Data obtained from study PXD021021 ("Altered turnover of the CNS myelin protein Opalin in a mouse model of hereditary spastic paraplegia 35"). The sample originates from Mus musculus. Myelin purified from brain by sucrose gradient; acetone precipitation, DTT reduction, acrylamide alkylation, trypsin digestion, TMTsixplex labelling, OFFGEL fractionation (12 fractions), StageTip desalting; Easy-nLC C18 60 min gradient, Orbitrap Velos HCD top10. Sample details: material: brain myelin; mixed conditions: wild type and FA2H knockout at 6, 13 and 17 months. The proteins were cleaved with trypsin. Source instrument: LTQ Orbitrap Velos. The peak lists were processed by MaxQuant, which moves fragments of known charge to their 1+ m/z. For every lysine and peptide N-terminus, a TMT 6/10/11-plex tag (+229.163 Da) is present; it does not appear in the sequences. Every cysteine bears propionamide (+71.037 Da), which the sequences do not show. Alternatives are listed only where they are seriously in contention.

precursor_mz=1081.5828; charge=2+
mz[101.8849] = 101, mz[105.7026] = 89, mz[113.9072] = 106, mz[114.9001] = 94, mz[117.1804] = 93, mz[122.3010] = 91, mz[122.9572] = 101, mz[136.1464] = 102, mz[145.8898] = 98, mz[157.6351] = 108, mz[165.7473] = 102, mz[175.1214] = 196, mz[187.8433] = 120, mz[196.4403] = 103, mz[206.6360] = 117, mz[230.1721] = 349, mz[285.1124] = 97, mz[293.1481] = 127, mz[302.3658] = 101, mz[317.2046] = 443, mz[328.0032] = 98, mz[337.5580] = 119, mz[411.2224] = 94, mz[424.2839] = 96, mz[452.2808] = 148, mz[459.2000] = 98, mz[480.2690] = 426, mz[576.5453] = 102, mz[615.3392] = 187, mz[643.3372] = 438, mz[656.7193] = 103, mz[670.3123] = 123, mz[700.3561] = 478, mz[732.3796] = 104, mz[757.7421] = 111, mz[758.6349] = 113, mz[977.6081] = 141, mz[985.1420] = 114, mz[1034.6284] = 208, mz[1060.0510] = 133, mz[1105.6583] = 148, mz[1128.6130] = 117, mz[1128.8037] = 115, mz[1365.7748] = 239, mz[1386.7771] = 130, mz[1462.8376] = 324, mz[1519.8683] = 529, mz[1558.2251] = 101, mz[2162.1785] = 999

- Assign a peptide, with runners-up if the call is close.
  SYYGPPYAGPGVTHVIVR 99%

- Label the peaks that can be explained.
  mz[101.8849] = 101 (unassigned), mz[105.7026] = 89 (unassigned), mz[113.9072] = 106 (unassigned), mz[114.9001] = 94 (unassigned), mz[117.1804] = 93 (unassigned), mz[122.3010] = 91 (unassigned), mz[122.9572] = 101 (unassigned), mz[136.1464] = 102 (unassigned), mz[145.8898] = 98 (unassigned), mz[157.6351] = 108 (unassigned), mz[165.7473] = 102 (unassigned), mz[175.1214] = 196 (y1), mz[187.8433] = 120 (unassigned), mz[196.4403] = 103 (unassigned), mz[206.6360] = 117 (unassigned), mz[230.1721] = 349 (cleaved tag), mz[285.1124] = 97 (unassigned), mz[293.1481] = 127 (unassigned), mz[302.3658] = 101 (unassigned), mz[317.2046] = 443 (b1), mz[328.0032] = 98 (unassigned), mz[337.5580] = 119 (unassigned), mz[411.2224] = 94 (unassigned), mz[424.2839] = 96 (unassigned), mz[452.2808] = 148 (a2), mz[459.2000] = 98 (unassigned), mz[480.2690] = 426 (b2), mz[576.5453] = 102 (unassigned), mz[615.3392] = 187 (a3), mz[643.3372] = 438 (b3), mz[656.7193] = 103 (unassigned), mz[670.3123] = 123 (unassigned), mz[700.3561] = 478 (b4), mz[732.3796] = 104 (unassigned), mz[757.7421] = 111 (unassigned), mz[758.6349] = 113 (unassigned), mz[977.6081] = 141 (y9), mz[985.1420] = 114 (unassigned), mz[1034.6284] = 208 (y10), mz[1060.0510] = 133 (unassigned), mz[1105.6583] = 148 (y11), mz[1128.6130] = 117 (unassigned), mz[1128.8037] = 115 (unassigned), mz[1365.7748] = 239 (y13), mz[1386.7771] = 130 (unassigned), mz[1462.8376] = 324 (y14), mz[1519.8683] = 529 (y15), mz[1558.2251] = 101 (unassigned), mz[2162.1785] = 999 (parent)

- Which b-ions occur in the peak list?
  b1, b2, b3 and b4.

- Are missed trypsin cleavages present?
  No missed cleavages.

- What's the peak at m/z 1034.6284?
  m/z 1034.6284 is labelled y10, which refers to the last 10 residues (GPGVTHVIVR), charge 1+.